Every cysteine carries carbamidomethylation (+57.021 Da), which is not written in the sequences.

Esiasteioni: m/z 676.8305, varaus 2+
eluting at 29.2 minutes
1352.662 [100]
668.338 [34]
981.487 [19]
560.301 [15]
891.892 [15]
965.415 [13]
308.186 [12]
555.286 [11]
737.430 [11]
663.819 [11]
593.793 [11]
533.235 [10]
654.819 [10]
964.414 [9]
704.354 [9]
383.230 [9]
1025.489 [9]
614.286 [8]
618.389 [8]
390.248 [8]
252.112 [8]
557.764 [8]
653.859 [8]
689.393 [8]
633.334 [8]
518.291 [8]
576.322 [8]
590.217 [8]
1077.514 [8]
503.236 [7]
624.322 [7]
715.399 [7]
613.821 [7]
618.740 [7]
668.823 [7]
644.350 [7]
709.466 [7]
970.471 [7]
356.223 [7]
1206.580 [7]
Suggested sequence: GADKMNFAEIEK
Est. probability: 90%
Could also be: none in contention
Calculated monoisotopic mass: 1351.6442 Da
Explained intensity: 42%
Annotated peaks:
1352.662 [100] "precursor+"
668.338 [34] "precursor-NH3++"
981.487 [19] "y8+"
560.301 [15] "?"
891.892 [15] "?"
965.415 [13] "?"
308.186 [12] "?"
555.286 [11] "y9++"
737.430 [11] "?"
663.819 [11] "?"
593.793 [11] "?"
533.235 [10] "?"
654.819 [10] "?"
964.414 [9] "b9+"
704.354 [9] "?"
383.230 [9] "?"
1025.489 [9] "?"
614.286 [8] "?"
618.389 [8] "?"
390.248 [8] "?"
252.112 [8] "?"
557.764 [8] "?"
653.859 [8] "?"
689.393 [8] "?"
633.334 [8] "?"
518.291 [8] "y4+"
576.322 [8] "?"
590.217 [8] "?"
1077.514 [8] "b10+"
503.236 [7] "b5+"
624.322 [7] "?"
715.399 [7] "?"
613.821 [7] "?"
618.740 [7] "?"
668.823 [7] "?"
644.350 [7] "?"
709.466 [7] "?"
970.471 [7] "?"
356.223 [7] "?"
1206.580 [7] "y10-H2O+"

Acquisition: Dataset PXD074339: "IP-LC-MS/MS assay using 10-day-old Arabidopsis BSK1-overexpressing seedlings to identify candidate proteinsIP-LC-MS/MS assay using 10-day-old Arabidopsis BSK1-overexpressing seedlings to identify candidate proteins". The sample comes from Arabidopsis thaliana. Recorded for this sample: material: seedlings; time: 10 days; extract: anti-GFP immunoprecipitation. Protein digestion was performed with trypsin. Tandem mass spectra were obtained on timsTOF Pro by means of CID fragmentation.